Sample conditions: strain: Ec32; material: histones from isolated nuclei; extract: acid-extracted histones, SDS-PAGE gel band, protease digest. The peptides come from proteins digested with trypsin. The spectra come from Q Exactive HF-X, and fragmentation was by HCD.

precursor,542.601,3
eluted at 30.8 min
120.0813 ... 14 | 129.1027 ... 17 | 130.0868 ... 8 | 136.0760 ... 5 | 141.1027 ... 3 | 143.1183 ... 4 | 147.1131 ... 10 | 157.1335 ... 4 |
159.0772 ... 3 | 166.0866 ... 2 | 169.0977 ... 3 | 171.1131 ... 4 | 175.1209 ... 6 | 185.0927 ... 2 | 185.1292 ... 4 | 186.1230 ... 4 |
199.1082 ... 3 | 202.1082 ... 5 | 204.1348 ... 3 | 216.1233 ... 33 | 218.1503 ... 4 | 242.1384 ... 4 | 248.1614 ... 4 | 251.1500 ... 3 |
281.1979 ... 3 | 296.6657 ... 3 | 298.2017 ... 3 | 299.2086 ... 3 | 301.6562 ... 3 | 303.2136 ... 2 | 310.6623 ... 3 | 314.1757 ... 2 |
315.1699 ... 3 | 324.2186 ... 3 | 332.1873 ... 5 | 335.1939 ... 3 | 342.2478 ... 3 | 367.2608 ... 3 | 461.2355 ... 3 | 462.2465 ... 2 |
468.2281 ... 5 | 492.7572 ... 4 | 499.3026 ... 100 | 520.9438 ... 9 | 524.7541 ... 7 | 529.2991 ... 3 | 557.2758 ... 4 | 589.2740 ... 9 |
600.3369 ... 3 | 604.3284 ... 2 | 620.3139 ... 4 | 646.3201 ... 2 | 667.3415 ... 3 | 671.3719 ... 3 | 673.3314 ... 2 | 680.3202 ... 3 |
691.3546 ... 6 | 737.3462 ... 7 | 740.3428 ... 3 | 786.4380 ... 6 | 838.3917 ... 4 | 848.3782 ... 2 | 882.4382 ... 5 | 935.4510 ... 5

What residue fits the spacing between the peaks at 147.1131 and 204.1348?
Taking the difference yields 57.0217, in agreement with glycine (G), residue mass 57.0215.

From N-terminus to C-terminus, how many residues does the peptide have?
Length: 15 residues.

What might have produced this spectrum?
APIHNSAPTFEEQGK, almost certain

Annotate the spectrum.
120.0813 immonium F, 129.1027 y1-H2O, 130.0868 y1-NH3, 141.1027 a2, 147.1131 y1, 169.0977 b2, 186.1230 y2-H2O, 204.1348 y2, 301.6562 b6-H2O^2+, 310.6623 b6^2+, 315.1699 y3-NH3, 461.2355 y4, 462.2465 internal PIHN, 468.2281 y8^2+, 620.3139 b6, 691.3546 b7, 737.3462 y6, 740.3428 b14^2+, 838.3917 y7, 935.4510 y8